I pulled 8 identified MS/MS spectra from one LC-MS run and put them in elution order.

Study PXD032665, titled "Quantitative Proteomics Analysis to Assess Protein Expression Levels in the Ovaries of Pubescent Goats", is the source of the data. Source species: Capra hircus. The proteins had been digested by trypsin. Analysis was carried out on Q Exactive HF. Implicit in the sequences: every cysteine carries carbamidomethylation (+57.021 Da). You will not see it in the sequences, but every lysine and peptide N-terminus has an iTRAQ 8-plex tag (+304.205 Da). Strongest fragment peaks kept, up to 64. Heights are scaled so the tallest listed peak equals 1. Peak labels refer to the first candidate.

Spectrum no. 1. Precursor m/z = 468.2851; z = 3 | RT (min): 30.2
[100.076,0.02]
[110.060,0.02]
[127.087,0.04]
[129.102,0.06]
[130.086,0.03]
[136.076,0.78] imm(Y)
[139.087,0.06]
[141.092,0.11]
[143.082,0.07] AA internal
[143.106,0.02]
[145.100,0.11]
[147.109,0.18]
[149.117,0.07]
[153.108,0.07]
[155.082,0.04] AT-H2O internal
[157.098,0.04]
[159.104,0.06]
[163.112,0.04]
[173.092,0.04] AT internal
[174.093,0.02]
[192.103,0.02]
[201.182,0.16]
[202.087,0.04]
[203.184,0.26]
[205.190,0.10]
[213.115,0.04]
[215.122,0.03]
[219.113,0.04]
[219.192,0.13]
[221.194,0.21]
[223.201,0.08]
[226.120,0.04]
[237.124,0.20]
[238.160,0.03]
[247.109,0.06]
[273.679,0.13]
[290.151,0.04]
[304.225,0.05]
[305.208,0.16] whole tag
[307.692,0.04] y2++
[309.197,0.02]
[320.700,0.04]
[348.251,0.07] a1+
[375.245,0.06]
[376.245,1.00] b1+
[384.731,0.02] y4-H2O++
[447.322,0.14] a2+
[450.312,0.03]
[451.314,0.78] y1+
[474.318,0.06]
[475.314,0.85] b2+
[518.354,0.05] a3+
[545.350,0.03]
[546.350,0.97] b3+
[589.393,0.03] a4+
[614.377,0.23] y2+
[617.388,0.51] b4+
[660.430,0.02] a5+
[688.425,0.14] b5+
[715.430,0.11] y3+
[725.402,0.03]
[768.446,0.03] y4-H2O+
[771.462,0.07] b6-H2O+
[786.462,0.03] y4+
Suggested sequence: AVAAATYK, probability 99%
Monoisotopic mass: 1401.8441 Da | Precursor neutral mass: 1401.833 Da

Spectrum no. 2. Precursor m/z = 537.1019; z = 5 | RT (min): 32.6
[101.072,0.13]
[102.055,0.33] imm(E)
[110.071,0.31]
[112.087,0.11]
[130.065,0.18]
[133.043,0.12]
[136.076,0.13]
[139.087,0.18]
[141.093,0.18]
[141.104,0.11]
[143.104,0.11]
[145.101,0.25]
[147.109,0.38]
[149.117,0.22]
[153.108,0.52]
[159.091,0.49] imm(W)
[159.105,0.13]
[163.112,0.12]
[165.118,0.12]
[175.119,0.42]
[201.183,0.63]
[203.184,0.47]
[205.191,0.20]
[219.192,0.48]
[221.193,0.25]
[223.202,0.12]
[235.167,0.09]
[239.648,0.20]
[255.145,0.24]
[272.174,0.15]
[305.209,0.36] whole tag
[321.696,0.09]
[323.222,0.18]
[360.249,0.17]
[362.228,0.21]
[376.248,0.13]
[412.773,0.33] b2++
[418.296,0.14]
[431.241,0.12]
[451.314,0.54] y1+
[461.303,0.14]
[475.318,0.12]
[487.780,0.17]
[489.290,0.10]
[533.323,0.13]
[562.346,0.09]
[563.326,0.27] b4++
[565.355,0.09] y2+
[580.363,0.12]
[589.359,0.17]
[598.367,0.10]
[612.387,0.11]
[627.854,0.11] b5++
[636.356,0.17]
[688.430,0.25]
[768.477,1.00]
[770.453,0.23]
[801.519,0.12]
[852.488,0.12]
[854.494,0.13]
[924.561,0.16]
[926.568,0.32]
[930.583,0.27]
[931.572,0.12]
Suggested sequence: SKWDEEWDKNK, probability 90%
Monoisotopic mass: 2680.4895 Da | Precursor neutral mass: 2680.473 Da

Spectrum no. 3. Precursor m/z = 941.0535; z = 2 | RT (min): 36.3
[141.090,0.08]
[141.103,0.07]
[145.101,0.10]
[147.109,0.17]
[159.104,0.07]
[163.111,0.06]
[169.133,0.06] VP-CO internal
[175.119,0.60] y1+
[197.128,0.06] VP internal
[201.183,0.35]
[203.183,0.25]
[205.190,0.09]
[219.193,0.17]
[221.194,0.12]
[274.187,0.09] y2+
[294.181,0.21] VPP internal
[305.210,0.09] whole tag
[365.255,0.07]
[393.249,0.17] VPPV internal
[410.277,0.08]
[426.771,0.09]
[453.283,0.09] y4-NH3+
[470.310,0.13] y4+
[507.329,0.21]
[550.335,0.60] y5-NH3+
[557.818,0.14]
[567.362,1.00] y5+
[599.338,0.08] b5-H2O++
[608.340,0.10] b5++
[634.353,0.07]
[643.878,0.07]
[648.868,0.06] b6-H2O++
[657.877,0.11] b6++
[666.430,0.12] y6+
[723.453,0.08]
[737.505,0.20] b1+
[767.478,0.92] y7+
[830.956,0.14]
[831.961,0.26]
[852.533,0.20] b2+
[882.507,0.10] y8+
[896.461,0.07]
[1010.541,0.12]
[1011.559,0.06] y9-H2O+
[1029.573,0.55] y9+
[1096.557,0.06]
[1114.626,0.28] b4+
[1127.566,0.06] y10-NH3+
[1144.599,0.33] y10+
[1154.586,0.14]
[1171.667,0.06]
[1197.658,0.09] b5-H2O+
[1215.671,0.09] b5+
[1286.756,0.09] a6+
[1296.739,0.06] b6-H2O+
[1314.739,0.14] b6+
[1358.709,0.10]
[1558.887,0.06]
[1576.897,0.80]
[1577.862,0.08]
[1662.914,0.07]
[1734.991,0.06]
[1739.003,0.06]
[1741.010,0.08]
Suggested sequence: KDFDTVPPVVR, probability 99%
Monoisotopic mass: 1880.0981 Da | Precursor neutral mass: 1880.092 Da

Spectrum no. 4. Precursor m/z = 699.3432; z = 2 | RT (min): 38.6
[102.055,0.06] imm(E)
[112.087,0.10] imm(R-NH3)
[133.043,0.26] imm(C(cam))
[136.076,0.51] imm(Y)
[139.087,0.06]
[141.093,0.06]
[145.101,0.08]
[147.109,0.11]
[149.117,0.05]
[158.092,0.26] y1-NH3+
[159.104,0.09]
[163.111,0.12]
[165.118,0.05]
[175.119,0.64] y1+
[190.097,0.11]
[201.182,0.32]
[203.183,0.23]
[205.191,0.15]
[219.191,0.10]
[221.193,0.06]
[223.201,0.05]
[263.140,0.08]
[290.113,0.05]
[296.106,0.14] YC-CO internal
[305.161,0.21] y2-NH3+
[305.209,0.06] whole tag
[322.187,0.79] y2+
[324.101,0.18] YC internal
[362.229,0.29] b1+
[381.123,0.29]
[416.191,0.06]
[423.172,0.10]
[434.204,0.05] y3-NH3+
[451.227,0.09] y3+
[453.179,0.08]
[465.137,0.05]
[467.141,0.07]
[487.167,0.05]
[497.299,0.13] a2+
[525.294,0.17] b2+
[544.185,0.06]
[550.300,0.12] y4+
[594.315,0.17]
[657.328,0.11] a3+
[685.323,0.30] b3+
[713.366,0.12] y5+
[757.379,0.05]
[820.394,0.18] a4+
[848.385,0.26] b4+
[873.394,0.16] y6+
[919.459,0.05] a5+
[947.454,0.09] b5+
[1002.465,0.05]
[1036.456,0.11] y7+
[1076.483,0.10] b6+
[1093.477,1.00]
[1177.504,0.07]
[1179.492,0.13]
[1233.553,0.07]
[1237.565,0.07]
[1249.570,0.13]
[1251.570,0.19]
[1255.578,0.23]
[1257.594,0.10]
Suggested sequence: GYCYVEFR, probability 99%
Monoisotopic mass: 1396.6752 Da | Precursor neutral mass: 1396.672 Da

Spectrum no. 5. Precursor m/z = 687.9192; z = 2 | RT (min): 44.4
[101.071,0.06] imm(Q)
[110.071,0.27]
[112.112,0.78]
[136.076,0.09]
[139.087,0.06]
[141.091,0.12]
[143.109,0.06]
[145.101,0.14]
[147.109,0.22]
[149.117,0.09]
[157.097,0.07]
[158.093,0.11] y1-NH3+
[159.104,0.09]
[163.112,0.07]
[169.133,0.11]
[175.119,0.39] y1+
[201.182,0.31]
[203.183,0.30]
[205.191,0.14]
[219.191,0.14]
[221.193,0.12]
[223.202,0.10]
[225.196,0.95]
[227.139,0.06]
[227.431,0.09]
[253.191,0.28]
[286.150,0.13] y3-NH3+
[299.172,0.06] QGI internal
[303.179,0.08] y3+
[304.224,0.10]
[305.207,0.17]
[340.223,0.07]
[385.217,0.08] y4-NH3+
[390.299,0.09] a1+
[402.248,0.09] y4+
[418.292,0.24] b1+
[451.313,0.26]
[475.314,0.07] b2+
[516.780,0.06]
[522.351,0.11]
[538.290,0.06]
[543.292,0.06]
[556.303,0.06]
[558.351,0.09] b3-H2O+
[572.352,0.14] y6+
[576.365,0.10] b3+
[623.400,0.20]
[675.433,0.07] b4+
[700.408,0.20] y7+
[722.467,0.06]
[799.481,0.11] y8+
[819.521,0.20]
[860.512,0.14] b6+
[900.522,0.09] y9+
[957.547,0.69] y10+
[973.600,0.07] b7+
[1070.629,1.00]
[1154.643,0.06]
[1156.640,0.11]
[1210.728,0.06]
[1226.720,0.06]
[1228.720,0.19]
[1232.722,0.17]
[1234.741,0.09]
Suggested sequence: LGTVQGIVGAR, probability 99%
Monoisotopic mass: 1373.8298 Da | Precursor neutral mass: 1373.824 Da

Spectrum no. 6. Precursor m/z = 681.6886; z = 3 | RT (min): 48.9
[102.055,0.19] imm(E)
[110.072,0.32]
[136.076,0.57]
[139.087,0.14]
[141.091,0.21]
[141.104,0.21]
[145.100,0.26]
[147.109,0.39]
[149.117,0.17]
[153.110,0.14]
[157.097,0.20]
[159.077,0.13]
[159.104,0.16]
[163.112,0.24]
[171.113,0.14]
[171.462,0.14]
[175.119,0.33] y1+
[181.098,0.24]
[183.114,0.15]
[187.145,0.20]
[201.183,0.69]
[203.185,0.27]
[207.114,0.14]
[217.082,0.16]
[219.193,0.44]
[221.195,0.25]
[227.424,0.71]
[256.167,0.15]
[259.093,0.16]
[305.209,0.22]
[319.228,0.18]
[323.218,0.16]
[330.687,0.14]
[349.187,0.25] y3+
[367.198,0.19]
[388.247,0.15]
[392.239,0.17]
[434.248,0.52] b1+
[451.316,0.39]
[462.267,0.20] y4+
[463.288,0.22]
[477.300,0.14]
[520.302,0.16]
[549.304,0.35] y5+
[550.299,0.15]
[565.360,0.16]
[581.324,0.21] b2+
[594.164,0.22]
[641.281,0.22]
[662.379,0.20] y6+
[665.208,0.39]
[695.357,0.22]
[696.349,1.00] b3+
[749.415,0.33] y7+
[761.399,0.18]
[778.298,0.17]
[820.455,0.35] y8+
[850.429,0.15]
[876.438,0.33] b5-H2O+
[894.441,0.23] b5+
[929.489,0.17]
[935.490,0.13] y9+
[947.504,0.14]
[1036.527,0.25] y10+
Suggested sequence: EFDPTITDASLSLSSR, probability 99%
Monoisotopic mass: 2042.0475 Da | Precursor neutral mass: 2042.044 Da

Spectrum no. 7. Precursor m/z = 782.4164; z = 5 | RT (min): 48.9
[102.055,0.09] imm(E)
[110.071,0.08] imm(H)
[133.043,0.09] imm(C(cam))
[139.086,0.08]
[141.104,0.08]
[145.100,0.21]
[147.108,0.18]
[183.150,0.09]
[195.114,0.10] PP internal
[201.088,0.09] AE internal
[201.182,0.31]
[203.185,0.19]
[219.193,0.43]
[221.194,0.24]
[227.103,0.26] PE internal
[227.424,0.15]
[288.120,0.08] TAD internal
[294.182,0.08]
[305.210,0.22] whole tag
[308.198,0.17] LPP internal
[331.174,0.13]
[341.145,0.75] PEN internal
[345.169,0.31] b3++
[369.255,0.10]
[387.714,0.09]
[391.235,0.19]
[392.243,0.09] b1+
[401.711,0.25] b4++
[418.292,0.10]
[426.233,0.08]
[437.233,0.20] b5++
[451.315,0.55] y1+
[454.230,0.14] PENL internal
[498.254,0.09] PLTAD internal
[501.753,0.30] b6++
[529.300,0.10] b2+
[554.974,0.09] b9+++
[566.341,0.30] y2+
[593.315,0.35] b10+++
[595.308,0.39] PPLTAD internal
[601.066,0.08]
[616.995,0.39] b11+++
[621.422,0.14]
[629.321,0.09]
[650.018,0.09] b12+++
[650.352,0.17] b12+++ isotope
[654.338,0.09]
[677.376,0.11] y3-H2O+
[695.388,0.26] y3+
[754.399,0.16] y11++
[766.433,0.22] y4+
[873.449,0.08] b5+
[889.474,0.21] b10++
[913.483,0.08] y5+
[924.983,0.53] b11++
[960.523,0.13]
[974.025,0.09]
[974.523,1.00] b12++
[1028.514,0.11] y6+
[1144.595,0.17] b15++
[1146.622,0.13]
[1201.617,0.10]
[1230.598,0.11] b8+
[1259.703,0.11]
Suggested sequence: SHCIAEIDKDAVPENLPPLTADFAEDK, probability 99%
Monoisotopic mass: 3907.0441 Da | Precursor neutral mass: 3907.046 Da

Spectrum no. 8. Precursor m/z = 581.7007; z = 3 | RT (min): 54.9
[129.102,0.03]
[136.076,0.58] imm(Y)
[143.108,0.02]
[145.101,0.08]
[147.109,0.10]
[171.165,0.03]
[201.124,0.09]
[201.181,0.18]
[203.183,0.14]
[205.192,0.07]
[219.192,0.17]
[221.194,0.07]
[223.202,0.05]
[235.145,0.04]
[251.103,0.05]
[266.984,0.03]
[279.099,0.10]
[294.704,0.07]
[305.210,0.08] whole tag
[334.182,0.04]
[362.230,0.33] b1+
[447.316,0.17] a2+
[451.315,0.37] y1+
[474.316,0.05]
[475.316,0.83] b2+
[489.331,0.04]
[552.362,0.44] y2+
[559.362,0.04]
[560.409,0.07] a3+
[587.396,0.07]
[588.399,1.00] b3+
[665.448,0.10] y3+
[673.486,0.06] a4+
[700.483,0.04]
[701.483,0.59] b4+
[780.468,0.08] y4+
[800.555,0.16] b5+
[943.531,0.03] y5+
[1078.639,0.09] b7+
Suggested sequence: GIILVYDITK, probability 99%
Monoisotopic mass: 1742.0803 Da | Precursor neutral mass: 1742.080 Da